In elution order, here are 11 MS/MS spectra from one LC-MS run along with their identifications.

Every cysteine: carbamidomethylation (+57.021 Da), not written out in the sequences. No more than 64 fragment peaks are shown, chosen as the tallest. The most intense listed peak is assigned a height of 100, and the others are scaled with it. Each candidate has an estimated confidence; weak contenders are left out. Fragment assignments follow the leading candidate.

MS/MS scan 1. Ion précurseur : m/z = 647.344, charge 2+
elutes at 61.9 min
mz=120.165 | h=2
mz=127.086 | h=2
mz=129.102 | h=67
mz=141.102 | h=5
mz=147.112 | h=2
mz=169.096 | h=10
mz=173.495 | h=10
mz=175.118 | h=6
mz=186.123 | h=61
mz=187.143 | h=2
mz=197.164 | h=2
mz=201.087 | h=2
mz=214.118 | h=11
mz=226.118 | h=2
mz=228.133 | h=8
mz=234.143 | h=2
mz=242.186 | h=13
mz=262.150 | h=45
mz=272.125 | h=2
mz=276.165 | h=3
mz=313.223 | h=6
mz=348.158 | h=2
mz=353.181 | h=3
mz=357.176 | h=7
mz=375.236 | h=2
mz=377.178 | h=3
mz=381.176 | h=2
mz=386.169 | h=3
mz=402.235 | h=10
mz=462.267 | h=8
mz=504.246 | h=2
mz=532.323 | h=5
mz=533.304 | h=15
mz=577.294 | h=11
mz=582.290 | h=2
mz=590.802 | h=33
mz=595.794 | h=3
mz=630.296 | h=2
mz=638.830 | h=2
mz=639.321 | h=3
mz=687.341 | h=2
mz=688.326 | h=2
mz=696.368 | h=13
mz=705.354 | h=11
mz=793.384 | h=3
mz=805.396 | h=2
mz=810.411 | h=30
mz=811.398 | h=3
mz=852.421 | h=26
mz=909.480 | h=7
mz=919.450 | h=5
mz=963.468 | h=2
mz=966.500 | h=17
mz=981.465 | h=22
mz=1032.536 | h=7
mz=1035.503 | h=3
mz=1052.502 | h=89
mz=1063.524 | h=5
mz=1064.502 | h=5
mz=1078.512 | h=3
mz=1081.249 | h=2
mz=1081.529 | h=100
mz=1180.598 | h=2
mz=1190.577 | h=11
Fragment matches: 175.118 (y1) | 262.150 (y2) | 377.178 (y3) | 577.294 (y5) | 705.354 (y6) | 353.181 (y6^2) | 852.421 (y7) | 981.465 (y8) | 1052.502 (y9) | 1180.598 (y10) | 590.802 (y10^2) | 242.186 (b2) | 313.223 (b3) | 1032.536 (b9) | 687.341 (y6-H2O) | 688.326 (y6-NH3) | 582.290 (y10-NH3^2) | 638.830 (p-NH3^2) | 348.158 (int AEF)
Best candidate: IKAEFQSLDSR
How sure: 0.99
Explained intensity: 38% | Bonds covered: 9 of 10 | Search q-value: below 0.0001 | Neutral mass: 1292.673 Da

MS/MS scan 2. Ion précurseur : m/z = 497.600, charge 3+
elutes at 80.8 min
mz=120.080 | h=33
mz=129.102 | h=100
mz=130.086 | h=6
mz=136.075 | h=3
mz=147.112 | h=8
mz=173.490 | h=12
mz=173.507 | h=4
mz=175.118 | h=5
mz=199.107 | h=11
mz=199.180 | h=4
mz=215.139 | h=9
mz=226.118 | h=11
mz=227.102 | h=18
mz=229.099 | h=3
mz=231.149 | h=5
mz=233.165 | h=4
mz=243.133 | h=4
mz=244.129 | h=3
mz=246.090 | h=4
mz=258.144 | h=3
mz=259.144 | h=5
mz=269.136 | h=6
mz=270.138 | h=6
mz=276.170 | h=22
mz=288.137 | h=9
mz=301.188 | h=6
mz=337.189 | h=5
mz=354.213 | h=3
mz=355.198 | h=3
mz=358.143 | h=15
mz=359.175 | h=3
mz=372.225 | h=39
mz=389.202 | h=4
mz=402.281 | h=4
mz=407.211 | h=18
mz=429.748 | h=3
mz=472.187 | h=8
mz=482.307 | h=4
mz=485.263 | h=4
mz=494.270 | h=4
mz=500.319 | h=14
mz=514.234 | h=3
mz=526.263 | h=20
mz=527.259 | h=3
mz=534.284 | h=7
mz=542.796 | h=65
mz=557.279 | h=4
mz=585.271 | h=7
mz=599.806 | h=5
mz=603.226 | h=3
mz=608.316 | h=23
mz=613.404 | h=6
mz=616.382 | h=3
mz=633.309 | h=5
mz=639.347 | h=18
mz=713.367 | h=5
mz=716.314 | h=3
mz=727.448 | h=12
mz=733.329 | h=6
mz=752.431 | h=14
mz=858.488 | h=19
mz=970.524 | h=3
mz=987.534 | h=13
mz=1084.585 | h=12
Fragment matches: 147.112 (y1) | 372.225 (y3) | 500.319 (y4) | 613.404 (y5) | 727.448 (y6) | 858.488 (y7) | 429.748 (y7^2) | 987.534 (y8) | 494.270 (y8^2) | 1084.585 (y9) | 542.796 (y9^2) | 608.316 (y10^2) | 276.170 (b2) | 407.211 (b3) | 633.309 (b5) | 129.102 (y1-H2O) | 130.086 (y1-NH3) | 258.144 (y2-NH3) | 354.213 (y3-H2O) | 355.198 (y3-NH3) | 482.307 (y4-H2O) | 485.263 (y8-H2O^2) | 534.284 (y9-NH3^2) | 259.144 (b2-NH3) | 389.202 (b3-H2O) | 599.806 (b10-H2O^2) | 199.107 (int PE-CO) | 226.118 (int PQ) | 227.102 (int PE) | 229.099 (int MP) | 246.090 (int MN) | 358.143 (int MPE) | 359.175 (int MNI) | 472.187 (int PEMN) | 585.271 (int PEMNI) | 713.367 (int PEMNIK) | 120.080 (imm(F))
Best candidate: FKMPEMNIKPQK
How sure: 0.99
Explained intensity: 75% | Bonds covered: 9 of 11 | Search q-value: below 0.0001 | Neutral mass: 1489.778 Da

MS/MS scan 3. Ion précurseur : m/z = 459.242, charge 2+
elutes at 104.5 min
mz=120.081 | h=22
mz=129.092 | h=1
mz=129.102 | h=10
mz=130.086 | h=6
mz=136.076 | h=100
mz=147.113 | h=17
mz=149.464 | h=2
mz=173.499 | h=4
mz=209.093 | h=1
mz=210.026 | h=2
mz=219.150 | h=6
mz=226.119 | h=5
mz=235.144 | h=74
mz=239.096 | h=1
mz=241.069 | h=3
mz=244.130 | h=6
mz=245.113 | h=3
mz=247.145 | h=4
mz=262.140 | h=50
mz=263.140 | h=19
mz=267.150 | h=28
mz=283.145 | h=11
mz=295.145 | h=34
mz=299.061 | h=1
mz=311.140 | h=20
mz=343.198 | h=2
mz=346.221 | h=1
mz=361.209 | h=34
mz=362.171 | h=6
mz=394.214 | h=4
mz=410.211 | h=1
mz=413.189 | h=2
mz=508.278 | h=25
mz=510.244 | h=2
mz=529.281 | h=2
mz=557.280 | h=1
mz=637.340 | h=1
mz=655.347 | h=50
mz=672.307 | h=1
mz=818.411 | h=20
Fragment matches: 147.113 (y1) | 262.140 (y2) | 361.209 (y3) | 508.278 (y4) | 655.347 (y5) | 818.411 (y6) | 263.140 (b2) | 410.211 (b3) | 557.280 (b4) | 129.102 (y1-H2O) | 130.086 (y1-NH3) | 244.130 (y2-H2O) | 245.113 (y2-NH3) | 343.198 (y3-H2O) | 637.340 (y5-H2O) | 235.144 (a2) | 529.281 (a4) | 219.150 (int FV-CO) | 247.145 (int FV) | 267.150 (int FF-CO) | 283.145 (int YF-CO) | 295.145 (int FF) | 311.140 (int YF) | 362.171 (int FVD) | 394.214 (int FFV) | 120.081 (imm(F)) | 136.076 (imm(Y))
Best candidate: VYFFVDK
How sure: 0.99
Explained intensity: 95% | Bonds covered: 6 of 6 | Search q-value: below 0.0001 | Neutral mass: 916.469 Da

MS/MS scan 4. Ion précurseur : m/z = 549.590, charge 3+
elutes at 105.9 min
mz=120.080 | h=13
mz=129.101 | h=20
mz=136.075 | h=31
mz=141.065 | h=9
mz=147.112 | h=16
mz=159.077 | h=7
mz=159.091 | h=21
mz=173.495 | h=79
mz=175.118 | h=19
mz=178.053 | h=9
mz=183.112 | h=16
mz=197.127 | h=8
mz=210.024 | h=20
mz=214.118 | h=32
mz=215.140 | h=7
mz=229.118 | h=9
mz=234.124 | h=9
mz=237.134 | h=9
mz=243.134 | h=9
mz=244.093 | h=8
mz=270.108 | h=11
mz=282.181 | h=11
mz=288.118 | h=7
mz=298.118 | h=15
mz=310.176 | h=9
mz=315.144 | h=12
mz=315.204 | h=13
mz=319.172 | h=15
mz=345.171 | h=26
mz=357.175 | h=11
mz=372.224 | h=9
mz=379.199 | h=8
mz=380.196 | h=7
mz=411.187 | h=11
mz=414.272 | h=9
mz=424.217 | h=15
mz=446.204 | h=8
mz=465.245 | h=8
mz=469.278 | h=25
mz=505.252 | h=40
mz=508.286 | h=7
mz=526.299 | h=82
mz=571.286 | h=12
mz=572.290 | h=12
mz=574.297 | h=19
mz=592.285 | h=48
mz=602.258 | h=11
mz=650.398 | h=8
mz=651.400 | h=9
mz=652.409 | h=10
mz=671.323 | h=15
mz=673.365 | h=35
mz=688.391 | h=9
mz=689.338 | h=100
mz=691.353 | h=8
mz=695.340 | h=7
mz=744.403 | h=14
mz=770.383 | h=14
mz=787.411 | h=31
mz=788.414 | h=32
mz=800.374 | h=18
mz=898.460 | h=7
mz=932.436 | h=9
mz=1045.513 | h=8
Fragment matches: 175.118 (y1) | 319.172 (y3) | 505.252 (y4) | 592.285 (y5) | 689.338 (y6) | 345.171 (y6^2) | 932.436 (y8) | 1045.513 (y9) | 159.077 (b2) | 288.118 (b3) | 602.258 (b5) | 671.323 (y6-H2O) | 800.374 (y7-NH3) | 141.065 (b2-H2O) | 270.108 (b3-H2O) | 357.175 (int QLD) | 159.091 (imm(W))
Best candidate: ASEWQLDQPSWSGR
How sure: 0.99
Explained intensity: 33% | Bonds covered: 9 of 13 | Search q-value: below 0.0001 | Neutral mass: 1645.748 Da

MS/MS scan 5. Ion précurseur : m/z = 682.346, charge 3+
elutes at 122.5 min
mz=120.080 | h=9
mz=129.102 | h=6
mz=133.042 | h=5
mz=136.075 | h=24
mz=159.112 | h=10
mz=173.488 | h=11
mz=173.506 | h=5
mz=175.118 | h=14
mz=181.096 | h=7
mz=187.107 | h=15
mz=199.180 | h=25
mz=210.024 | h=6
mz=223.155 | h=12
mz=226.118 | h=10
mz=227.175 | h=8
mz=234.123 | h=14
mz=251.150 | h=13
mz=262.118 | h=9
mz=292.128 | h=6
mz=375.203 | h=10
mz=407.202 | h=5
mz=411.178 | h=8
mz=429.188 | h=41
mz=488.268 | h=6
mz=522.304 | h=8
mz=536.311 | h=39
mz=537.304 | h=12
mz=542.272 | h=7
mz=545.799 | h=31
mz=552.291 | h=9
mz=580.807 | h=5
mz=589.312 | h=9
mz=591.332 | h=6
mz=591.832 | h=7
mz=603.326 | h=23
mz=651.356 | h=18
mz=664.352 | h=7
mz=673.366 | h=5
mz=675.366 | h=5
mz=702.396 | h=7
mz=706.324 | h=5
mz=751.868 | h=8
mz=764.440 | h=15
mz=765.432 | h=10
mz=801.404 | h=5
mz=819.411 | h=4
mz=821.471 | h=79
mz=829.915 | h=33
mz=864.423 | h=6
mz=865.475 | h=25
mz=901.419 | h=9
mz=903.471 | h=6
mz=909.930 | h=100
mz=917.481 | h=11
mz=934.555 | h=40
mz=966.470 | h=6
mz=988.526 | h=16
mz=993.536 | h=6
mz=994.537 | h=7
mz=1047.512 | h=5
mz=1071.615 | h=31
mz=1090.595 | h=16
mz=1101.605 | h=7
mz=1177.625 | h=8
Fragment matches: 175.118 (y1) | 706.324 (y5) | 819.411 (y6) | 1047.512 (y8) | 751.868 (y12^2) | 801.404 (y13^2) | 829.915 (y14^2) | 909.930 (y15^2) | 966.470 (y16^2) | 227.175 (b2) | 901.419 (y15-NH3^2) | 865.475 (b8-H2O) | 199.180 (a2) | 133.042 (imm(C(cam)))
Best candidate: LICGVSRPDEVLECIER
How sure: 0.99
Explained intensity: 27% | Bonds covered: 9 of 16 | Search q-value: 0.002 | Neutral mass: 2044.016 Da
Another precursor seems to contribute: NFLASQVPFPSR, charge 2, m/z 681.86; its peaks: 262.118 (b2) | 375.203 (b3) | 603.326 (y5) | 702.396 (y6) | 917.481 (y8) | 988.526 (y9) | 1101.605 (y10)

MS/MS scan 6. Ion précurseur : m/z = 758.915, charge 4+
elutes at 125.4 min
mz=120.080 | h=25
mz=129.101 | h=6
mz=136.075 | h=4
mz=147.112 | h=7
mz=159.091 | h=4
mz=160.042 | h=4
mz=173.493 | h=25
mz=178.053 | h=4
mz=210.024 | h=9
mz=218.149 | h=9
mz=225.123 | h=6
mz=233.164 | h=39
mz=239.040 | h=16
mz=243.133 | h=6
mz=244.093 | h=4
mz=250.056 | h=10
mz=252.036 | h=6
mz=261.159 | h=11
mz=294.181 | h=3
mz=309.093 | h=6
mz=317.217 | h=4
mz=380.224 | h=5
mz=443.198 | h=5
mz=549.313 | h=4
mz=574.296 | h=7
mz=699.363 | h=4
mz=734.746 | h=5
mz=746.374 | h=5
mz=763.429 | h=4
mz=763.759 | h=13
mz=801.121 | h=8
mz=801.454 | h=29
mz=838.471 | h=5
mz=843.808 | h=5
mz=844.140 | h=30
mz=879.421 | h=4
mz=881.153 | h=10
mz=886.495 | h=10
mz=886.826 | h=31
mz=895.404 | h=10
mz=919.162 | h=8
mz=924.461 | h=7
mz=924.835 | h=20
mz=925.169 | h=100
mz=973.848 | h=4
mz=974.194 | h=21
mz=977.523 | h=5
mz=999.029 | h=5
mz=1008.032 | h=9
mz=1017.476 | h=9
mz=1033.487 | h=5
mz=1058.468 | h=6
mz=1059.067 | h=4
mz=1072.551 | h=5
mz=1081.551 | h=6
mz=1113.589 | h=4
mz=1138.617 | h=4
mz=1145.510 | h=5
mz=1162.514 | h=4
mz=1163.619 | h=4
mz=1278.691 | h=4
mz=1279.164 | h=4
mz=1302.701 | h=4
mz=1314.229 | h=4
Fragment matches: 147.112 (y1) | 218.149 (y2) | 317.217 (y3) | 549.313 (y5) | 380.224 (y7^2) | 763.429 (y22^3) | 801.121 (y23^3) | 843.808 (y24^3) | 886.495 (y25^3) | 924.835 (y26^3) | 973.848 (y27^3) | 261.159 (b2) | 129.101 (y1-H2O) | 1081.551 (b10-H2O) | 233.164 (a2) | 120.080 (imm(F))
Best candidate: LFDQQLSPGLRPRPQVPGEASPITMVAK
How sure: 0.90
Explained intensity: 25% | Bonds covered: 11 of 27 | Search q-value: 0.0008 | Neutral mass: 3031.631 Da

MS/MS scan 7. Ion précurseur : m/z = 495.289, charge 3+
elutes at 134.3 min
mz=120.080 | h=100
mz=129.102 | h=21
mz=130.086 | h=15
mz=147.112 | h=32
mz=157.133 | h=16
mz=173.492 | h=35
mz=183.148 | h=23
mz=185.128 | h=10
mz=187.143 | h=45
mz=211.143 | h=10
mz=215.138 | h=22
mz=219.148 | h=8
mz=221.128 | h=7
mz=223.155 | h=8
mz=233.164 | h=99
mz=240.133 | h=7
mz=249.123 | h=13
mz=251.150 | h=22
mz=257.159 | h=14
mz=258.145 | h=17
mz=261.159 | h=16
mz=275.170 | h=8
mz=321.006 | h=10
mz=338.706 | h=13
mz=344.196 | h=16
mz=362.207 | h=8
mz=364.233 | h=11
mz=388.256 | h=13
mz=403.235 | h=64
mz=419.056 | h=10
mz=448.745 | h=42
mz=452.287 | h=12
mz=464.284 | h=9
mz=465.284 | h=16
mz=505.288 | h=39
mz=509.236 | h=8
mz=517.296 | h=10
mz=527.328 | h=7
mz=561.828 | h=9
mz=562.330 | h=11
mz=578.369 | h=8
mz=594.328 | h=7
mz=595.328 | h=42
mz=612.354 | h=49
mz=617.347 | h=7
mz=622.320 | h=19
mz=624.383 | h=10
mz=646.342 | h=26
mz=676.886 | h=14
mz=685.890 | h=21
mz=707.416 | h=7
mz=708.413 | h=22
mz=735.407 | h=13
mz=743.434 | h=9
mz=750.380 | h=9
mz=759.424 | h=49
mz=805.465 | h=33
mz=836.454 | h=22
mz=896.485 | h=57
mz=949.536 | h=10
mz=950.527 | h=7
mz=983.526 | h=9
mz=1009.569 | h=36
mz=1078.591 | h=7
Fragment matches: 147.112 (y1) | 275.170 (y2) | 388.256 (y3) | 517.296 (y4) | 646.342 (y5) | 759.424 (y6) | 896.485 (y7) | 448.745 (y7^2) | 1009.569 (y8) | 505.288 (y8^2) | 561.828 (y9^2) | 612.354 (y10^2) | 685.890 (y11^2) | 261.159 (b2) | 362.207 (b3) | 129.102 (y1-H2O) | 130.086 (y1-NH3) | 257.159 (y2-H2O) | 258.145 (y2-NH3) | 676.886 (y11-H2O^2) | 344.196 (b3-H2O) | 707.416 (b6-H2O) | 1078.591 (b9-H2O) | 233.164 (a2) | 187.143 (int TI-CO) | 215.138 (int TI) | 221.128 (int FT-CO) | 223.155 (int LH-CO) | 249.123 (int FT) | 251.150 (int LH) | 364.233 (int ILH) | 465.284 (int TILH) | 509.236 (int HLEE) | 120.080 (imm(F)) | 562.330 (y9^2 iso1)
Best candidate: LFTILHLEEIQK
How sure: 0.99
Explained intensity: 66% | Bonds covered: 11 of 11 | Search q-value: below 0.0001 | Neutral mass: 1482.845 Da

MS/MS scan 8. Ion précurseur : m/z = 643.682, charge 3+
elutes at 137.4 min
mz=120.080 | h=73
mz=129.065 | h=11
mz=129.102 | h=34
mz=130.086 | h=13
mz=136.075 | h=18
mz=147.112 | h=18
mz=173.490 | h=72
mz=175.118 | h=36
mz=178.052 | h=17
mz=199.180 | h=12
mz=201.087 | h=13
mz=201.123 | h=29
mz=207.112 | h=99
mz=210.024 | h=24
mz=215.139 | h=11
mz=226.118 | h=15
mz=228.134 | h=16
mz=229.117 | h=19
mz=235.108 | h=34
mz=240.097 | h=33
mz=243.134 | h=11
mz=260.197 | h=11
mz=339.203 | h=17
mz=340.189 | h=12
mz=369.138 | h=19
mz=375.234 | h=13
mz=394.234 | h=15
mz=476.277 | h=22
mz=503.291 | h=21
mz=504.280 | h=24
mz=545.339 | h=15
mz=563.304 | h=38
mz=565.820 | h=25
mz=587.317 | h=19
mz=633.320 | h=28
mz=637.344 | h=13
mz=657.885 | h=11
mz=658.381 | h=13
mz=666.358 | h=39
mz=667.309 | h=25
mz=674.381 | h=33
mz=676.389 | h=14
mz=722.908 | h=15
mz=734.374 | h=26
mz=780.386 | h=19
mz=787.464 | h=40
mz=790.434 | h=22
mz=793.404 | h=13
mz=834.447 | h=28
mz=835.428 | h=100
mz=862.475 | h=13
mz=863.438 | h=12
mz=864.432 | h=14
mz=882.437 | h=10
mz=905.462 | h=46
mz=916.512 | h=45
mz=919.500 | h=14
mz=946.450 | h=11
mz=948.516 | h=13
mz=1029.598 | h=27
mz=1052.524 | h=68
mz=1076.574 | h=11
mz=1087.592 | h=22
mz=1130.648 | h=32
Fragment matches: 175.118 (y1) | 503.291 (y5) | 666.358 (y6) | 862.475 (y8) | 919.500 (y9) | 1087.592 (y11) | 129.065 (b2) | 228.134 (b3) | 136.075 (imm(Y))
Best candidate: AGVLLVCEPAGPVYTGGLR
How sure: 0.90
Explained intensity: 12% | Bonds covered: 8 of 18 | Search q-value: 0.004 | Neutral mass: 1928.024 Da
Another precursor seems to contribute: QQEVEAITLELEELKR, charge 3, m/z 643.35; its peaks: 545.339 (y4) | 674.381 (y5) | 787.464 (y6) | 916.512 (y7) | 1029.598 (y8)

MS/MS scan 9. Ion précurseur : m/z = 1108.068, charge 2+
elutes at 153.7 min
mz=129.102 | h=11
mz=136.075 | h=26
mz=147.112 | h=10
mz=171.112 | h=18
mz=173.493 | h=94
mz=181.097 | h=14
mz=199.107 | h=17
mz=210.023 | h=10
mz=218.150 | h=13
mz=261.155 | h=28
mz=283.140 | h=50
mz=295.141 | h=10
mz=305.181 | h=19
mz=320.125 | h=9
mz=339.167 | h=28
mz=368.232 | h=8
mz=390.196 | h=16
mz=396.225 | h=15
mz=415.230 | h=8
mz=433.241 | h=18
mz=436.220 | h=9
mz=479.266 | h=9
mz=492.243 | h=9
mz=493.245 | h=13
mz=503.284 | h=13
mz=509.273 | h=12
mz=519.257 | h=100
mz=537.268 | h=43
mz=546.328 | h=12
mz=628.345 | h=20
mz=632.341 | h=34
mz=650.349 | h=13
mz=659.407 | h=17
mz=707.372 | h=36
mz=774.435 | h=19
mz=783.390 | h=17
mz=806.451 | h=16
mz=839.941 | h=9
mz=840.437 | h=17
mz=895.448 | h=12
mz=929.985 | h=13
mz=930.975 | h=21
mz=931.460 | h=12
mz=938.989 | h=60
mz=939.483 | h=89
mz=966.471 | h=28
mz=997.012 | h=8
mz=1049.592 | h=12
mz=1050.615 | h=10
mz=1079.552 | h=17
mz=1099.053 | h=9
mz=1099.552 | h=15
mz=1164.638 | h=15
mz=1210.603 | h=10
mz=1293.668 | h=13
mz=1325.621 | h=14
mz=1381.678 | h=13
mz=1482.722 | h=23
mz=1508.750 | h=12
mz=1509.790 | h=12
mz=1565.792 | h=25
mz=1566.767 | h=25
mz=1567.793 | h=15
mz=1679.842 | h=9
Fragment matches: 147.112 (y1) | 218.150 (y2) | 305.181 (y3) | 433.241 (y4) | 546.328 (y5) | 659.407 (y6) | 774.435 (y7) | 1049.592 (y9) | 1164.638 (y10) | 1293.668 (y11) | 1508.750 (y13) | 1565.792 (y14) | 783.390 (y14^2) | 839.941 (y15^2) | 938.989 (y17^2) | 339.167 (b3) | 436.220 (b4) | 537.268 (b5) | 650.349 (b6) | 707.372 (b7) | 129.102 (y1-H2O) | 415.230 (y4-H2O) | 929.985 (y17-H2O^2) | 519.257 (b5-H2O) | 632.341 (b6-H2O) | 509.273 (a5) | 1099.053 (p-H2O^2) | 1099.552 (p-NH3^2) | 171.112 (int LG) | 181.097 (int PT-H2O) | 199.107 (int PT) | 840.437 (y15^2 iso1) | 939.483 (y17^2 iso1)
Best candidate: [Gln->pyro-Glu]-QINPTLGSQEDFKDLLQSAK
How sure: 0.99
Explained intensity: 57% | Bonds covered: 15 of 19 | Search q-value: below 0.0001 | Neutral mass: 2214.121 Da

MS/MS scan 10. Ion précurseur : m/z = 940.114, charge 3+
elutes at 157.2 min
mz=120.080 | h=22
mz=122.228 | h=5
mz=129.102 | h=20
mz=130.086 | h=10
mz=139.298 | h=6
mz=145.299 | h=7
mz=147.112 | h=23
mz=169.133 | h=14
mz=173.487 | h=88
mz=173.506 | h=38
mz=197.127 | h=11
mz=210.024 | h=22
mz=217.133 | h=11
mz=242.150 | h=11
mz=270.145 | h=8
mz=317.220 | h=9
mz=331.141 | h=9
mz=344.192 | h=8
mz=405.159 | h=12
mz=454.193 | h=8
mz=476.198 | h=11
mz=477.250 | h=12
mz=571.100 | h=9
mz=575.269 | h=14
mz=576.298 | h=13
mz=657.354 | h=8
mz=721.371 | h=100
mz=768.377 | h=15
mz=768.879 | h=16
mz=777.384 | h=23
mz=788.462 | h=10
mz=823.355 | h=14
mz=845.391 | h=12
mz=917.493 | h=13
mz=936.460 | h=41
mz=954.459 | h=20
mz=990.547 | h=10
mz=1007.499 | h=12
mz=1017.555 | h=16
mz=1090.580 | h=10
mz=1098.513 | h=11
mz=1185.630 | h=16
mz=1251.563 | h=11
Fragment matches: 147.112 (y1) | 317.220 (y3) | 477.250 (y4) | 721.371 (y6) | 936.460 (y8) | 1007.499 (y9) | 1251.563 (y11) | 954.459 (b8) | 1098.513 (b10) | 129.102 (y1-H2O) | 130.086 (y1-NH3) | 331.141 (int CAV) | 405.159 (int PFC) | 476.198 (int PFCA) | 575.269 (int PFCAV) | 120.080 (imm(F))
Best candidate: ISFNSYELGSLQVEDEASQPFCAVK
How sure: 0.90
Explained intensity: 44% | Bonds covered: 9 of 24 | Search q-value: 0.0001 | Neutral mass: 2817.320 Da

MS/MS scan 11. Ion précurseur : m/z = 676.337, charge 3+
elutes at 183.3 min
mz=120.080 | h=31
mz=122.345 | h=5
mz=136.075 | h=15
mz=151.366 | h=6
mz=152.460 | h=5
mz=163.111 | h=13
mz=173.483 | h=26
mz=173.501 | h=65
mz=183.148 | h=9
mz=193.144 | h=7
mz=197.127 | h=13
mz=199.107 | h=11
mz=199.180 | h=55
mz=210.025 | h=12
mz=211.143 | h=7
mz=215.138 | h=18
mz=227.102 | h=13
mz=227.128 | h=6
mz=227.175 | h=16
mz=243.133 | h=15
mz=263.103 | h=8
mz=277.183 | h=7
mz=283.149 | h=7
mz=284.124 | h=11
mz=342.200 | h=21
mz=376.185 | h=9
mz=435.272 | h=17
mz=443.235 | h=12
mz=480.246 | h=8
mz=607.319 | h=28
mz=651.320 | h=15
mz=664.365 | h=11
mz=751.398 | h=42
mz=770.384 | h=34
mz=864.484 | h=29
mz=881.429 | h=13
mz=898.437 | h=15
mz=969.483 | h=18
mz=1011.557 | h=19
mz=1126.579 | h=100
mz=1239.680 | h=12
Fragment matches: 435.272 (y3) | 607.319 (y5) | 770.384 (y6) | 898.437 (y7) | 969.483 (y8) | 243.133 (b2) | 881.429 (y7-NH3) | 215.138 (a2) | 376.185 (int DFL) | 443.235 (int PLMT) | 120.080 (imm(F)) | 136.075 (imm(Y))
Best candidate: ELPEPLMTFAQYGDFLR
How sure: 0.90
Explained intensity: 29% | Bonds covered: 6 of 16 | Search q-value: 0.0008 | Neutral mass: 2025.989 Da
Another precursor seems to contribute: IIDFLSALEGFK, charge 2, m/z 676.88; its peaks: 227.175 (b2) | 342.200 (b3) | 480.246 (y4) | 664.365 (y6) | 751.398 (y7) | 864.484 (y8) | 1011.557 (y9) | 1126.579 (y10)

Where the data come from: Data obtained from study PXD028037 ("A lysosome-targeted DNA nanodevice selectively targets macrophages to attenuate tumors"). The origin of the sample is Mus musculus. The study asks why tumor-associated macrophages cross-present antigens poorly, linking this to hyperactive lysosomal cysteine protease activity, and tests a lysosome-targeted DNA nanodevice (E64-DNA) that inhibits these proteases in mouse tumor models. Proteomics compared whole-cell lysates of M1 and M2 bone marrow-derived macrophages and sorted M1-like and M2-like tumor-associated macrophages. Digestion: trypsin. These are HCD spectra acquired on Orbitrap Fusion Lumos.